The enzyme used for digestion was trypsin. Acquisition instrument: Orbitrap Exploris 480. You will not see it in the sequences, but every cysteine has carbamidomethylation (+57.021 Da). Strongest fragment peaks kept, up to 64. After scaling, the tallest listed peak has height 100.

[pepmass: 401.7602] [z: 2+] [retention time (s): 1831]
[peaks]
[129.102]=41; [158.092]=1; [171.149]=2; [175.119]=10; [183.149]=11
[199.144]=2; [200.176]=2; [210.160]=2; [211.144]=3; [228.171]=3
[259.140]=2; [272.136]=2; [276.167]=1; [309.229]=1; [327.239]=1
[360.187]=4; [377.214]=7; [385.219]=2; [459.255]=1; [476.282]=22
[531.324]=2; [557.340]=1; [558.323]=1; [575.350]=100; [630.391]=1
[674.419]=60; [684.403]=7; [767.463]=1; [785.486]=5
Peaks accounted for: {"158.092": "y(1)-NH3+", "171.149": "VV-CO internal", "175.119": "y(1)+", "199.144": "VV internal", "200.176": "a(2)+", "210.160": "b(2)-H2O+", "211.144": "b(2)-NH3+", "228.171": "b(2)+", "259.140": "y(2)-NH3+", "276.167": "y(2)+", "309.229": "b(3)-H2O+", "327.239": "b(3)+", "360.187": "y(3)-NH3+", "377.214": "y(3)+", "459.255": "y(4)-NH3+", "476.282": "y(4)+", "557.340": "y(5)-H2O+", "558.323": "y(5)-NH3+", "575.350": "y(5)+", "674.419": "y(6)+"}
Sequence: KVVVTTR
Posterior probability: 0.99
Formula: C35H67N11O10
Error: -1.7 ppm
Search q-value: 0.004
Measured neutral mass: 801.506 Da
Order taken from the database: none